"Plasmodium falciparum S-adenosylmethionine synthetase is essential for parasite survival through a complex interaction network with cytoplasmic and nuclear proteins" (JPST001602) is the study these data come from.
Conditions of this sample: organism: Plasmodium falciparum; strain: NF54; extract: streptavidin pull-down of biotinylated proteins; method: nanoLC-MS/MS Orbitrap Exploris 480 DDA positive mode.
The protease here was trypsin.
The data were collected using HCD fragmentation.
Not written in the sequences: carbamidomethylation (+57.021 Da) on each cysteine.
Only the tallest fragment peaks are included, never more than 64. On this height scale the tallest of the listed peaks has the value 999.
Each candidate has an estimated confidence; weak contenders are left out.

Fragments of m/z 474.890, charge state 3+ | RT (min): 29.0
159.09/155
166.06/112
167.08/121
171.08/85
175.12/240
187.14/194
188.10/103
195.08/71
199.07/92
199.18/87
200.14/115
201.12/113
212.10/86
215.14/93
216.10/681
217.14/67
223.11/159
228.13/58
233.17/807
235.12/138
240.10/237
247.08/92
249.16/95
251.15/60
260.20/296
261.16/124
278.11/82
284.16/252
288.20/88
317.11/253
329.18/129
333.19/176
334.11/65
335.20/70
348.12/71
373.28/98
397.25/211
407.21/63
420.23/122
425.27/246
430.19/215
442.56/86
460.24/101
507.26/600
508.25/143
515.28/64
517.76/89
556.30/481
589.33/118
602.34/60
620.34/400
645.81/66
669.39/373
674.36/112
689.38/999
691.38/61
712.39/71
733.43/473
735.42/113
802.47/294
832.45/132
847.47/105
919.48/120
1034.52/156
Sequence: EQMDSYLMHLR
Confidence in the match: 99%
Not ruled out: none close
Chemical formula: C60H95N17O19S2
Theoretical neutral mass: 1421.6432 Da
Bond coverage: 8 of 10
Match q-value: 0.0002
Order not shown by the fragments: E1-M3
Peaks accounted for: 175.12: y1; 288.20: y2; 425.27: y3; 556.30: y4; 669.39: y5; 335.20: y5 2+; 832.45: y6; 919.48: y7; 460.24: y7 2+; 1034.52: y8; 517.76: y8 2+; 240.10: b2-H2O
Probable second peptide in the scan: TNLLSSWK/2 at m/z 474.76, with 216.10: b2; 329.18: b3; 333.19: y2; 420.23: y3; 507.26: y4; 620.34: y5; 733.43: y6; 847.47: y7